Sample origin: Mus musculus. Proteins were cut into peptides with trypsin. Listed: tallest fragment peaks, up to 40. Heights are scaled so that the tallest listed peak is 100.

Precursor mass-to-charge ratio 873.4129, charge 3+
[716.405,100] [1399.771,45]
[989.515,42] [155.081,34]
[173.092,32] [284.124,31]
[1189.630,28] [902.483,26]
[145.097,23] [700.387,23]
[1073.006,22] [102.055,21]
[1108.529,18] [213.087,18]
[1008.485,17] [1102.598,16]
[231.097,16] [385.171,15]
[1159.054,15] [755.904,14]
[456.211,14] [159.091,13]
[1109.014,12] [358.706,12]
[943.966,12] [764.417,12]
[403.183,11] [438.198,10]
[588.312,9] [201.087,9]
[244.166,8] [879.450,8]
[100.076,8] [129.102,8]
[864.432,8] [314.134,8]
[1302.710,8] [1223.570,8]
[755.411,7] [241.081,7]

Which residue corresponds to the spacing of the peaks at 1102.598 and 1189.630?
The gap comes to 87.032. The residue that fits is serine (S), residue mass 87.032.

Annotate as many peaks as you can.
716.41 y6; 358.71 y6++; 902.48 y7; 989.52 y8; 1102.60 y9; 1189.63 y10; 1302.71 y11; 1399.77 y12; 700.39 y12++; 764.42 y13++; 879.45 y15++; 943.97 y16++; 1008.49 y17++; 1073.01 y18++; 1108.53 y19++; 1159.05 y20++; 1223.57 y21++; 173.09 b2; 403.18 b4; 129.10 y1-H2O; 755.41 y13-H2O++; 755.90 y13-NH3++; 155.08 b2-H2O; 284.12 b3-H2O; 385.17 b4-H2O; 456.21 b5-H2O; 145.10 a2; 201.09 internal AE; 213.09 internal TE-H2O; 231.10 internal TE; 102.06 imm. E; 159.09 imm. W

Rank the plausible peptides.
#1 ATETAEEEDDQPLSLSWPTNTRK, 0.99

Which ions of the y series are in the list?
y6, y7, y8, y9, y10, y11, y12, y13, y15, y16, y17, y18, y19, y20 and y21.

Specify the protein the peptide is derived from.
Sodium/potassium/calcium exchanger 2 (Slc24a2, Q8BUN9), residues 452 to 474.